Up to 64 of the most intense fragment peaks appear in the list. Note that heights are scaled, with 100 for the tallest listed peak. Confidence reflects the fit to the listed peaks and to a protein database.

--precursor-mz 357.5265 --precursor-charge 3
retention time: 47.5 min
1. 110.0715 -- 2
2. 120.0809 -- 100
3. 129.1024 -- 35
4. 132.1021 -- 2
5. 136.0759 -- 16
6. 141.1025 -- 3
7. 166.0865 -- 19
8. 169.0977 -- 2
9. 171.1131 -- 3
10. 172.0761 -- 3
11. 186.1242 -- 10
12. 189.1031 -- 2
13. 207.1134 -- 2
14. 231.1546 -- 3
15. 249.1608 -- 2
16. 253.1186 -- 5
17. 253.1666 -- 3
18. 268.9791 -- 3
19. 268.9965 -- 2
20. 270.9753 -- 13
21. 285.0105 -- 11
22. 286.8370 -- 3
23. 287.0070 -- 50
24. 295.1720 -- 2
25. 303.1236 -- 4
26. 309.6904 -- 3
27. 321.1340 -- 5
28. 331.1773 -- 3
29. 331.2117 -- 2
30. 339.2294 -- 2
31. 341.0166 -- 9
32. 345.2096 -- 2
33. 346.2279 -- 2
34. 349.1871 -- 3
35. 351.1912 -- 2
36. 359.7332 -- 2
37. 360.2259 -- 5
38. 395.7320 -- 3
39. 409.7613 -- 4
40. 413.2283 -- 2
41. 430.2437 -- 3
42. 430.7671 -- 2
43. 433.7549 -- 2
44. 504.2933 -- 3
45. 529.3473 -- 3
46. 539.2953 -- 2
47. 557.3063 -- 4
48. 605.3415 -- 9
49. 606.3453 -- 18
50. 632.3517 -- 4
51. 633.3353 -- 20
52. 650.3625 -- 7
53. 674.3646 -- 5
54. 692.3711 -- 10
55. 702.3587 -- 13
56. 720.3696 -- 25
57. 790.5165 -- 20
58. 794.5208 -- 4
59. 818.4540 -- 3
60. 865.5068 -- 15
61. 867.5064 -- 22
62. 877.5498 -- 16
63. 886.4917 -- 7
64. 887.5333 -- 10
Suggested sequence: GKYLRAESF - 99%
Formula: C49H75N13O14 | Calculated mass: 1069.5556 Da | Precursor error: +1.9 ppm | Share of listed intensity explained: 29% | Bonds covered: 6 of 8 | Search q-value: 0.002 | Protein: A-kinase anchor protein 9 (AKAP9, Q99996) | Protein positions: 3703-3711 | Order taken from the database: G1-K2, L4-R5
Peak annotations:
- immonium F, 120.0809
- y_1, 166.0865
- immonium Y, 136.0759
- b_2, 186.1242
- y_2, 253.1186
- b_5^2, 309.6904
- internal YLRA, 504.2933
- b_3-H2O, 331.1773
- b_3, 349.1871
- b_7, 818.4540
- b_6^2, 345.2096
- b_2-NH3, 169.0977

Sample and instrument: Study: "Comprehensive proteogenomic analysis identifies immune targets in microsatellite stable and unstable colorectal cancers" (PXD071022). The sample was sourced from Homo sapiens. HLA class I immunopeptidomics of primary colorectal tumours was combined with matched RNA-seq. The aim was to find tumour-associated and aberrantly expressed tumour-specific antigens, and to test whether microsatellite-stable tumours are antigen poor compared with microsatellite-unstable ones. Each tumour gave one immunoprecipitation, injected twice. Conditions of this sample: material: primary tumor tissue (colon); clinical group: colorectal adenocarcinoma; extract: HLA class I peptides (W6/32 immunoprecipitation). Note that the peptides were measured with no protease digestion. Instrument = Orbitrap Ascend.